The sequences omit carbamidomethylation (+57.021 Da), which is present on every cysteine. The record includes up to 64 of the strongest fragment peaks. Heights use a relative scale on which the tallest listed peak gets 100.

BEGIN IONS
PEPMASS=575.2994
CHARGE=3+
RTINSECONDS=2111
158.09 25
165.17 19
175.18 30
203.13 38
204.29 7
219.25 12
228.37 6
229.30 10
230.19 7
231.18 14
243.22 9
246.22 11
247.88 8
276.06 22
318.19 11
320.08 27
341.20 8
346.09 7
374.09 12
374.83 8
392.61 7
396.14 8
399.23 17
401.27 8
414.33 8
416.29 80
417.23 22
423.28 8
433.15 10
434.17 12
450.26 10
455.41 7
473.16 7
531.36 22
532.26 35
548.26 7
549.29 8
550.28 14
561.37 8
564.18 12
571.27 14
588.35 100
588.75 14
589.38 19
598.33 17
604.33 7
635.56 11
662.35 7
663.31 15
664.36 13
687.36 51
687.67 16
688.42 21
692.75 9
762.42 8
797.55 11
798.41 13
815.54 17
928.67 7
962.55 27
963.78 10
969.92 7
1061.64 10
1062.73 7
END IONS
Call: MVDFGIVFQVGDGIAR
Confidence in the match: 99%
Mods: none; Calculated monoisotopic mass: 1722.8763 Da; Intensity explained: 54%; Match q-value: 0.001; Organism: Chlamydomonas reinhardtii; Residues the ladder does not order: M1-V2, F4-G5, G13-I14
Peak identities: y1 (175.18) | a2 (203.13) | b2 (231.18) | y2 (246.22) | a3 (318.19) | b3 (346.09) | y4-NH3 or y8-H2O^2 (399.23) | y4 (416.29) | y4 isotope (417.23) | b8^2 (455.41) | y5 (531.36) | b5-H2O (532.26) | b5 (550.28) | y6 (588.35) | b6 (663.31) | y7 (687.36) | b7 (762.42) | y8-NH3 (798.41) | y8 (815.54) | y9 (962.55) | y10 (1061.64) | y10 isotope (1062.73)

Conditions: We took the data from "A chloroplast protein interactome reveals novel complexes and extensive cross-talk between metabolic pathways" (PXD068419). The sample analysed here came from Chlamydomonas reinhardtii. Sample conditions: material: cells; genotype: expressing Venus-3xFLAG-tagged chloroplast protein; treatment: anti-FLAG affinity purification; medium: TP medium, air bubbling, 150 umol photons m-2 s-1 light; extract: FLAG pull-down eluate, in-gel tryptic digest. The proteins had been digested by trypsin. Acquisition was done on Orbitrap Fusion Lumos. Fragments were measured at unit resolution, so match them within 0.5 m/z.